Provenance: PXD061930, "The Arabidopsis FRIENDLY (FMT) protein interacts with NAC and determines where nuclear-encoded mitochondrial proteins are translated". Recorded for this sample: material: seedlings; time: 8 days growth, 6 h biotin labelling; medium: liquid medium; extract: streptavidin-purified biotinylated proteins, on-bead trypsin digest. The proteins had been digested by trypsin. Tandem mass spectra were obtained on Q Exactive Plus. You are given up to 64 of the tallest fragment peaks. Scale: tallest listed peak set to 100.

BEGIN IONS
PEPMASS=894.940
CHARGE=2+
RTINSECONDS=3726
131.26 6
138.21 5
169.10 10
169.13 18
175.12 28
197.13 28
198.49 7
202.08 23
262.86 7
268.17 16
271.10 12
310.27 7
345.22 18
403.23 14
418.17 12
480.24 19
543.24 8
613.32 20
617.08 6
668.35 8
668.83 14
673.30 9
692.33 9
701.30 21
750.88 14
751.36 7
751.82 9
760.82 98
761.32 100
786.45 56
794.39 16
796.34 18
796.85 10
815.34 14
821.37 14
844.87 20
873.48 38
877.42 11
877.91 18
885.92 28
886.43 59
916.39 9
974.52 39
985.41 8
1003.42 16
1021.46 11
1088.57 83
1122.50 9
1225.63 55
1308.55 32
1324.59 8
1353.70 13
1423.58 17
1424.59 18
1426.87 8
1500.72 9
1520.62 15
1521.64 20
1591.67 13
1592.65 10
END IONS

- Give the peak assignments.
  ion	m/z
y1+ +R	175.12
y3+ +GI	345.22
y8+	786.45
y9+ +S	873.48
y10+ +T	974.52
y11+ +N	1088.57
y12+ +H	1225.63
y12++	613.32
y13+ +Q	1353.70
y14++ +F	750.88
y15++ +S	794.39
b2+ +NS	202.08
b6+	701.30
b7+ +N	815.34
b8+ +T	916.39
b9+ +S	1003.42
y13-H2O++	668.35
y13-NH3++	668.83
b3-H2O+	271.10
b4-H2O+	418.17
b9-H2O+	985.41
a6+	673.30
parent-H2O++	885.92
parent-NH3++	886.43

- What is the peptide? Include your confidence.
  NSSFQHNTSPSSGIGIR
How sure: 0.90

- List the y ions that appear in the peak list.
  y1, y3, y8, y9, y10, y11, y12, y13, y14 and y15.